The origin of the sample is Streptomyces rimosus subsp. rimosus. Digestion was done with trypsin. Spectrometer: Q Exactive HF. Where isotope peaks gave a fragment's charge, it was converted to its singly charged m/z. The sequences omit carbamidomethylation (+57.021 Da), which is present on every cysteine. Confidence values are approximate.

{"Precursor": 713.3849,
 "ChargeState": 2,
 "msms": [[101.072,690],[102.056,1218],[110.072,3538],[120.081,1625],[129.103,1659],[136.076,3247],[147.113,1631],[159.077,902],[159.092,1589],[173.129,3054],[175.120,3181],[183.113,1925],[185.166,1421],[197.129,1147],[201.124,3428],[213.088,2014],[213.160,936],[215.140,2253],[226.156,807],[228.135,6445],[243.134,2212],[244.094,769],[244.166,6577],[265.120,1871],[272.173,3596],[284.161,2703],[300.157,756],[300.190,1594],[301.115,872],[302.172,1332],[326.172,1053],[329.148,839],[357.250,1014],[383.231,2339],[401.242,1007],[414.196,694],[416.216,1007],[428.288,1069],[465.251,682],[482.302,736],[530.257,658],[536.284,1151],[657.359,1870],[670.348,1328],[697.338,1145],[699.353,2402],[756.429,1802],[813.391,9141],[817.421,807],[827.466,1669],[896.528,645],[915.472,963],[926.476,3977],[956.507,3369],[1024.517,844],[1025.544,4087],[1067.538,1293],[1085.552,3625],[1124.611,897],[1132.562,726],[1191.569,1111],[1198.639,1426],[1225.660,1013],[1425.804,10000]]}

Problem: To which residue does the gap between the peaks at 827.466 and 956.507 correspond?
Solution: Subtraction gives 129.041, which matches the residue mass of glutamate (E) (129.043).

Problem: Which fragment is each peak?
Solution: y1 at 147.113, y2 at 244.166, y3 at 357.250, y4 at 428.288, y6 at 657.359, y7 at 756.429, y8 at 827.466, y9 at 956.507, y10 at 1085.552, y11 at 1198.639, b3 at 228.135, b7 at 670.348, y1-H2O at 129.103, y2-H2O at 226.156, y10-H2O at 1067.538, a2 at 101.072, int(EAV) at 300.157, int(NDA) at 301.115, int(VND) at 329.148, imm(E) at 102.056

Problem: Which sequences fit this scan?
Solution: GAVLEEAVNDALPK
Confidence: very high

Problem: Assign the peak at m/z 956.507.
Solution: The peak at m/z 956.507 comes from y9, that is, the last 9 residues (EAVNDALPK), charge 1+.

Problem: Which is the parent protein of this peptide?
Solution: Trigger factor (tig, A0ABY3ZBJ6), residues 61 to 74.

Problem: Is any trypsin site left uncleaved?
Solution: No, none.